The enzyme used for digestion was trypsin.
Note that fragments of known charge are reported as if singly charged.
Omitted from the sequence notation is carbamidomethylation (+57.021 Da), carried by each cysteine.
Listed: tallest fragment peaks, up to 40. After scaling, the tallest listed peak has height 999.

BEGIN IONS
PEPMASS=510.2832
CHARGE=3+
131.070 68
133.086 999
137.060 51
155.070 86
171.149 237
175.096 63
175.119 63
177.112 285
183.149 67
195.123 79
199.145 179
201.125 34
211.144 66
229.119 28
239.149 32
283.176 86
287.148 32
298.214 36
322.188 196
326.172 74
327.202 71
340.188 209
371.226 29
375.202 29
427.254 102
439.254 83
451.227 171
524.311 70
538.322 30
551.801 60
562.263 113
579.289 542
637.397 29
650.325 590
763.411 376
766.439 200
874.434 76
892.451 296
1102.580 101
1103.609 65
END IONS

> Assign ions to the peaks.
171.149 = a2, 175.119 = y1, 183.149 = int. PL-28, 199.145 = b2, 201.125 = int. VE-28, 211.144 = int. PL, 229.119 = int. VE, 298.214 = b3, 322.188 = y2, 326.172 = int. VEP, 340.188 = int. EPL, 427.254 = b4, 439.254 = int. VEPL, 451.227 = y3, 524.311 = b5, 551.801 = y9^2, 562.263 = y4-17, 579.289 = y4, 637.397 = b6, 650.325 = y5, 763.411 = y6, 766.439 = b7, 874.434 = y7-18, 892.451 = y7, 1102.580 = y9

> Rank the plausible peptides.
{"VVVEPLELAQEFR": "very strong, 99%"}

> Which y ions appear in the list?
y1, y2, y3, y4, y5, y6, y7 and y9.

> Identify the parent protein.
NADH dehydrogenase [ubiquinone] iron-sulfur protein 3, mitochondrial (LOC126910849, A0A2H1WEN3, Spodoptera frugiperda), residues 220 to 232; number of other genes with the same peptide: 1.